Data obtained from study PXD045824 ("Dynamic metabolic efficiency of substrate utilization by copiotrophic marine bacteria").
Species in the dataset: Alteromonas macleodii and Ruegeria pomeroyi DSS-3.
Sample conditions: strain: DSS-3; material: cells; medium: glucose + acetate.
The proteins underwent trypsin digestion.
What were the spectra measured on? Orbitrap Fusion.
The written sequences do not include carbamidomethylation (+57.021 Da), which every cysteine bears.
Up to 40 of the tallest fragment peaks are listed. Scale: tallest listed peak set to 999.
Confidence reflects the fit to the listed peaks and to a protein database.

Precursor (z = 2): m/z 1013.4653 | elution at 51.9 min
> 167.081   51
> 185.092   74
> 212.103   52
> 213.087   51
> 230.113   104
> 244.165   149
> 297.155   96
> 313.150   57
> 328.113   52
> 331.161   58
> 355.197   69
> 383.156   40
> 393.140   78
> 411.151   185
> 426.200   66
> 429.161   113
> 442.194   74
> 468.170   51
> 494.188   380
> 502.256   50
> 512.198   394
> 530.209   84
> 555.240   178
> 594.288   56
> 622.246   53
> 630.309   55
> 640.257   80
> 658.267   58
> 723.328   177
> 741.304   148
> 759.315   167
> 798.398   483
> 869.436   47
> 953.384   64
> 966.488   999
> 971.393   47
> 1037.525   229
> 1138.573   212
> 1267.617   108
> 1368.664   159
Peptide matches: {"(ac)-SQTDPSSHSQTPTGQRGGR": 0.60}
Matched peaks:
1368.664  y13
658.267  b6
640.257  b6-H2O
230.113  a2
331.161  a3